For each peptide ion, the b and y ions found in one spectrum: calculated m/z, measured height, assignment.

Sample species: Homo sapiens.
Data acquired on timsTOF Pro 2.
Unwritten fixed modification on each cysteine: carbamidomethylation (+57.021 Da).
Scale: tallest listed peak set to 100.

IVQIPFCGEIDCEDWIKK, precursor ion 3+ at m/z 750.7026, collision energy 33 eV
213.1598: 25.0% <b2+>
275.2078: 14.5% <y2+>
341.2183: 100.0% <b3+>
454.3024: 28.2% <b4+>
574.3712: 11.0% <y4+>
603.7948: 32.0% <y9++>
689.3981: 15.5% <y5+>
696.8268: 19.0% <y11++>
776.8422: 31.0% <y12++>
850.3763: 17.7% <y13++>
898.9028: 35.3% <y14++>
915.4757: 26.2% <b8+>
955.4448: 44.0% <y15++>
978.4713: 15.7% <y7+>
1019.4741: 36.7% <y16++>
1052.4976: 30.2% <b17++>
1069.0083: 25.8% <y17++>
1093.4983: 9.0% <y8+>
1392.6464: 25.8% <y11+>
1552.6770: 9.3% <y12+>

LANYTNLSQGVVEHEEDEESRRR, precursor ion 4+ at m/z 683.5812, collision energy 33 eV
287.6802: 41.3% <y4++>
299.1714: 29.3% <b3+>
352.2015: 46.3% <y5++>
416.7228: 29.3% <y6++>
462.2347: 21.9% <b4+>
474.2363: 46.7% <y7++>
538.7576: 22.3% <y8++>
563.2824: 25.2% <b5+>
603.2789: 34.7% <y9++>
671.8083: 24.8% <y10++>
677.3253: 19.8% <b6+>
736.3297: 38.8% <y11++>
785.8638: 33.5% <y12++>
790.4094: 19.0% <b7+>
835.3981: 19.4% <y13++>
863.9088: 100.0% <y14++>
877.4414: 4.5% <b8+>
927.9381: 26.9% <y15++>
950.4396: 14.5% <b17++>
971.4541: 39.7% <y16++>
1005.5000: 3.7% <b9+>
1027.9961: 30.2% <y17++>
1062.5215: 21.5% <b10+>
1076.5079: 8.7% <y8+>
1085.0176: 25.6% <y18++>
1135.5414: 26.0% <y19++>
1205.5505: 17.4% <y9+>
1260.6583: 4.1% <b12+>

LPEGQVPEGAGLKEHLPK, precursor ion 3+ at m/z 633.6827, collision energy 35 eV
244.1656: 64.8% <y2+>
340.1867: 64.0% <b3+>
494.3085: 51.2% <y4+>
525.2667: 40.8% <b5+>
525.3087: 20.0% <y10++>
623.3511: 36.0% <y5+>
624.3351: 47.2% <b6+>
638.3564: 52.0% <y12++>
638.8484: 54.4% <b13++>
687.8906: 91.2% <y13++>
751.4461: 60.0% <y6+>
751.9199: 72.8% <y14++>
771.8992: 80.8% <b15++>
780.4307: 72.8% <y15++>
828.4412: 33.6% <b16++>
844.9520: 100.0% <y16++>
850.4305: 38.4% <b8+>
893.4783: 30.4% <y17++>
907.4520: 47.2% <b9+>
921.5516: 33.6% <y8+>
992.5887: 31.2% <y9+>
1035.5105: 20.0% <b11+>
1049.6102: 53.6% <y10+>
1178.6528: 50.4% <y11+>
1275.7056: 34.4% <y12+>
1276.6896: 40.0% <b13+>

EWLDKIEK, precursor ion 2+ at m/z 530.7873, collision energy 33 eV
276.1554: 69.0% <y2+>
316.1292: 58.7% <b2+>
389.2395: 7.9% <y3+>
517.3344: 85.7% <y4+>
632.3614: 100.0% <y5+>
745.4454: 89.7% <y6+>
785.4192: 60.3% <b6+>
914.4618: 31.0% <b7+>
931.5247: 38.9% <y7+>

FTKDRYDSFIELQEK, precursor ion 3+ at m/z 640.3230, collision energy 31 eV
249.1234: 44.8% <b2+>
380.2160: 96.8% <y6++>
404.2140: 74.0% <y3+>
463.7220: 61.0% <b7++>
492.2453: 34.4% <b4+>
497.2662: 37.7% <y8++>
507.2380: 75.3% <b8++>
517.2980: 58.4% <y4+>
580.7722: 53.2% <b9++>
636.3113: 96.8% <y10++>
637.3142: 100.0% <b10++>
646.3406: 51.3% <y5+>
648.3464: 17.5% <b5+>
701.8355: 36.4% <b11++>
758.3776: 35.1% <b12++>
759.4247: 13.0% <y6+>
771.8754: 50.6% <y12++>
822.4069: 38.3% <b13++>
835.9229: 42.2% <y13++>
886.4467: 69.5% <y14++>
886.9282: 61.0% <b14++>
906.4931: 73.4% <y7+>
926.4366: 26.0% <b7+>
993.5251: 29.2% <y8+>
1013.4687: 31.2% <b8+>
1160.5371: 40.3% <b9+>
1402.6638: 46.8% <b11+>

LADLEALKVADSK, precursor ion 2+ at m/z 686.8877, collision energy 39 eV
234.1448: 49.7% <y2+>
300.1554: 100.0% <b3+>
349.1718: 10.9% <y3+>
413.2395: 59.0% <b4+>
420.2089: 50.3% <y4+>
519.2773: 34.4% <y5+>
542.2820: 30.1% <b5+>
613.3192: 49.7% <b6+>
647.3723: 30.1% <y6+>
726.4033: 30.6% <b7+>
760.4564: 43.7% <y7+>
831.4935: 67.8% <y8+>
854.4982: 28.4% <b8+>
953.5666: 45.4% <b9+>
960.5360: 96.2% <y9+>
1073.6201: 27.9% <y10+>
1139.6306: 31.2% <b11+>
1188.6471: 54.1% <y11+>
1226.6627: 36.6% <b12+>
1259.6842: 23.5% <y12+>

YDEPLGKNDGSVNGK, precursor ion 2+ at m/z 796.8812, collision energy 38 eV
279.0975: 93.7% <b2+>
417.2456: 48.2% <y4+>
505.1929: 100.0% <b4+>
675.2985: 49.1% <b6+>
790.3690: 65.5% <y8+>
803.3934: 61.8% <b7+>
918.4639: 64.6% <y9+>
975.4854: 27.3% <y10+>
1032.4633: 40.9% <b9+>
1185.6222: 42.7% <y12+>
1275.5852: 42.7% <b12+>
1314.6648: 39.1% <y13+>
1389.6281: 32.7% <b13+>
1429.6918: 47.3% <y14+>

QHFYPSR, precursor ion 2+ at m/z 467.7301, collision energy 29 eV
359.2037: 31.3% <y3+>
413.1932: 15.0% <b3+>
522.2671: 34.8% <y4+>
576.2565: 18.9% <b4+>
669.3355: 100.0% <y5+>
806.3944: 27.8% <y6+>

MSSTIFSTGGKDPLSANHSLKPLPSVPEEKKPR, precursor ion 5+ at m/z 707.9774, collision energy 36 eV
264.6844: 4.3% <y4++>
272.1717: 36.7% <y2+>
306.1118: 34.3% <b3+>
393.7271: 37.7% <y6++>
400.2667: 27.1% <y3+>
442.2534: 100.0% <y7++>
491.7876: 35.7% <y8++>
528.3616: 14.5% <y4+>
583.8300: 87.5% <y10++>
657.4042: 36.7% <y5+>
667.3120: 21.7% <b6+>
688.8984: 41.1% <y12++>
752.9459: 46.4% <y13++>
786.4468: 32.4% <y6+>
853.0040: 59.4% <y15++>
855.3917: 32.9% <b8+>
883.4996: 37.2% <y7+>
1057.5895: 30.0% <y19++>
1069.6000: 29.0% <y9+>
1162.6578: 22.7% <y21++>
1166.6528: 42.5% <y10+>
1341.2404: 29.0% <y25++>
1376.7897: 27.5% <y12+>
1391.7642: 4.8% <y26++>